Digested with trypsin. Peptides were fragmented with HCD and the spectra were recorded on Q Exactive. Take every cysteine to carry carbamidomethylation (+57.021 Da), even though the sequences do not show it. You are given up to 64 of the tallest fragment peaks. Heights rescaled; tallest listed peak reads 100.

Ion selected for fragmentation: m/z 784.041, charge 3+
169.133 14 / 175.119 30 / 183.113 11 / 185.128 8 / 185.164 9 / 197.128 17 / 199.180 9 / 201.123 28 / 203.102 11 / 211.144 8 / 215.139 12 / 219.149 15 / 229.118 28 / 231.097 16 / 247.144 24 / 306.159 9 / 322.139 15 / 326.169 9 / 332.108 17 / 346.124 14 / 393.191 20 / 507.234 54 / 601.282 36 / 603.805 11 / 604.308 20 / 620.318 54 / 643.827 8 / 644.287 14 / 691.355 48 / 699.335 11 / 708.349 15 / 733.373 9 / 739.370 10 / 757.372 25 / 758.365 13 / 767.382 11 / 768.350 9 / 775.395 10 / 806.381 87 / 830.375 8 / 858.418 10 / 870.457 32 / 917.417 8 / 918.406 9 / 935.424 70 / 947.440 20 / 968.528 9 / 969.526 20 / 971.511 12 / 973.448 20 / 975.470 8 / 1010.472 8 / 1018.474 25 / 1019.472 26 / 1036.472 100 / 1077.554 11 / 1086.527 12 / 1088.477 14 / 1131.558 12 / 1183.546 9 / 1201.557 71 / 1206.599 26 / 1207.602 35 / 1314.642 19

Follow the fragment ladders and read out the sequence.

From precursor m/z 784.041 and charge 3+, the neutral mass comes to 2349.101 Da.

Starting from water plus a proton (19.018), the y series reads from the C-terminus:
y1 175.119: +156.101 = R
y2 306.159: +131.040 = M
y3 393.191: +87.032 = S
y4 507.234: +114.043 = N
y5 620.318: +113.084 = L/I
y6 691.355: +71.037 = A
y7 806.381: +115.026 = D
y8 935.424: +129.043 = E
y9 1036.472: +101.048 = T
Intact peptide (MH+) less the final y ion: 1313.64 = a gap (residues unknown)

Series: b; read from: N-terminus; start: a proton (1.007):
b2 229.118: +228.111 = possibly D + L/I, or E + V, or M + P (order not shown)
b 644.287: +415.169 = a gap (residues unknown)
b 757.372: +113.085 = L/I
b 870.457: +113.085 = L/I
b 971.511: +101.054 = T
b 1086.527: +115.016 = D
b 1201.557: +115.030 = D
b 1314.642: +113.085 = L/I

Sequence with mass gaps: <228.111><415.169>LLTDDLTEDALNSMR. I and L are not distinguished.

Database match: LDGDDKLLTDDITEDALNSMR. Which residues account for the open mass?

- LD: calculated 228.111, observed 228.111
- GDDK: calculated 415.170, observed 415.169
The peptide's calculated mass is 2349.101 Da.

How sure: 99%
Marked peaks: 175.119 -> y1, 185.128 -> AL internal, 197.128 -> LT-H2O internal, 201.123 -> a2, 203.102 -> TE-CO internal, 215.139 -> LT internal, 229.118 -> b2, 231.097 -> TE internal, 306.159 -> y2, 332.108 -> TDD internal, 346.124 -> TED internal, 393.191 -> y3, 507.234 -> y4, 601.282 -> b11^2, 620.318 -> y5, 644.287 -> b6, 691.355 -> y6, 708.349 -> b13^2, 757.372 -> b7, 806.381 -> y7, 830.375 -> b15^2, 870.457 -> b8, 917.417 -> y8-H2O, 918.406 -> y8-NH3, 935.424 -> y8, 971.511 -> b9, 975.470 -> y17^2, 1036.472 -> y9, 1086.527 -> b10, 1183.546 -> b11-H2O, 1201.557 -> b11, 1314.642 -> b12